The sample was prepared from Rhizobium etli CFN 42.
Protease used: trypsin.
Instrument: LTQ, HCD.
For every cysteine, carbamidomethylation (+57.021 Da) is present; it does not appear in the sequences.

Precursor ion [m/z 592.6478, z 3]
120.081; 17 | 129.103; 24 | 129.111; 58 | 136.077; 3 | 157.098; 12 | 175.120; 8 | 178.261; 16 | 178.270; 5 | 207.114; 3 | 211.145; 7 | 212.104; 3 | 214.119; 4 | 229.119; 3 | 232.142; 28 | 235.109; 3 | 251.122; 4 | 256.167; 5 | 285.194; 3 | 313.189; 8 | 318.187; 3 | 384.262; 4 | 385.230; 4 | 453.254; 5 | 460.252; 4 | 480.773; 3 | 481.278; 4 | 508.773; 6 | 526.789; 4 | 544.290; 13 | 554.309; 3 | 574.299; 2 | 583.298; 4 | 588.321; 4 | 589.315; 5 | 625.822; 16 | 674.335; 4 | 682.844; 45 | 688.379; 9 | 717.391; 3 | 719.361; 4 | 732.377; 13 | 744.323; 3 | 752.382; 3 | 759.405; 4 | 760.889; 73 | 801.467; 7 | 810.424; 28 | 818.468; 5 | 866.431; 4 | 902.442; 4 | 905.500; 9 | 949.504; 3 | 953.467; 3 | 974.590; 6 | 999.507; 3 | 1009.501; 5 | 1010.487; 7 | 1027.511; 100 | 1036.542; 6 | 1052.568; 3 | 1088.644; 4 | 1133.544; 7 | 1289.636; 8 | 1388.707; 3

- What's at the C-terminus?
  Arginine [R].

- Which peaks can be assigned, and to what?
    175.120 y1
  232.142 y2
  508.773 y9 2+
  544.290 y10 2+
  625.822 y11 2+
  682.844 y12 2+
  732.377 y13 2+
  760.889 y14 2+
  810.424 y15 2+
  157.098 b2
  256.167 b3
  313.189 b4
  583.298 y5-NH3
  999.507 y9-NH3
  674.335 y12-NH3 2+
  752.382 y14-NH3 2+
  129.103 a2
  285.194 a4
  207.114 internal-YA-CO
  214.119 internal-VN
  235.109 internal-YA
  136.077 immonium Y

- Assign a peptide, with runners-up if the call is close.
  GVVGVNYATAMLRPDGR
Confidence: near certain, 99%
Other possibilities: n/a

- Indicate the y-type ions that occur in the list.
  y1, y2, y9, y10, y11, y12, y13, y14 and y15.

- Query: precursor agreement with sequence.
  m/z (calc) = 592.6456; error = +3.8 ppm.

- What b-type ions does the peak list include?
  b2, b3 and b4.

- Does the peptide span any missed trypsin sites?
  Count: 0.